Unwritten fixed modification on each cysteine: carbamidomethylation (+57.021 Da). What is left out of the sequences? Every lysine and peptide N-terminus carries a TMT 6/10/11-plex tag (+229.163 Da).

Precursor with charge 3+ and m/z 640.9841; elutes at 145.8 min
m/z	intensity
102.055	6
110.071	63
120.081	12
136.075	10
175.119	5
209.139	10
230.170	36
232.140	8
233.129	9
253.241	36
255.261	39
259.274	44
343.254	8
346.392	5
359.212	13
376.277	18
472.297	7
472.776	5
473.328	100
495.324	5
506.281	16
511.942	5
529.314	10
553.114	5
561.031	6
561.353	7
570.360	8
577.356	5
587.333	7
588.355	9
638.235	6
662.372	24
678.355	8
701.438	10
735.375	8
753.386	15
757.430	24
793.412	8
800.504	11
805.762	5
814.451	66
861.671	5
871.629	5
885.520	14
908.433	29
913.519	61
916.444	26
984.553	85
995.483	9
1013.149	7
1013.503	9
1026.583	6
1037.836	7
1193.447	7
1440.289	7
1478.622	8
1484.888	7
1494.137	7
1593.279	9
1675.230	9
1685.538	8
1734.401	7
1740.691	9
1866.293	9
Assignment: EFVGMDPYGTGYVTR (0.99)
Modified residues: only the fixed ones
Elemental formula: C84[13C]4H130N19[15N]O26S
Calculated monoisotopic mass: 1919.9290 Da
Precursor mass error: +0.7 ppm
Organism: Mytilus galloprovincialis
Peak labels: E immonium 102.055 | F immonium 120.081 | Y immonium 136.075 | y1+ 175.119 | whole tag 230.170 | b1+ 359.212 | b2+ 506.281 | a3+ 577.356 | b3-H2O+ 587.333 | b4+ 662.372 | y6-H2O+ 678.355 | y7-H2O+ 735.375 | y7+ 753.386 | b5+ 793.412 | b6+ 908.433 | y8+ 916.444 | y9-H2O+ 995.483 | y9+ 1013.503
Probable co-eluting peptide: LEGIDGVAHVIDPK (3+), giving y1+ 376.277 | b2+ 472.297 | y2+ 473.328 | b3+ 529.314 | y3+ 588.355 | y4+ 701.438 | b5+ 757.430 | y5+ 800.504 | b6+ 814.451 | b7+ 913.519 | b8+ 984.553

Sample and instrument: The sample under study is from Mytilus galloprovincialis. Conditions of this sample: run type: fraction series; material: gills; mixed conditions: control, solvent control (acetone) and TDCPP 10 µg/L at 7 and 28 days; extract: high pH reversed-phase peptide fraction; fraction: fraction 4. Proteins were proteolysed with trypsin. Instrument | LTQ Orbitrap Elite.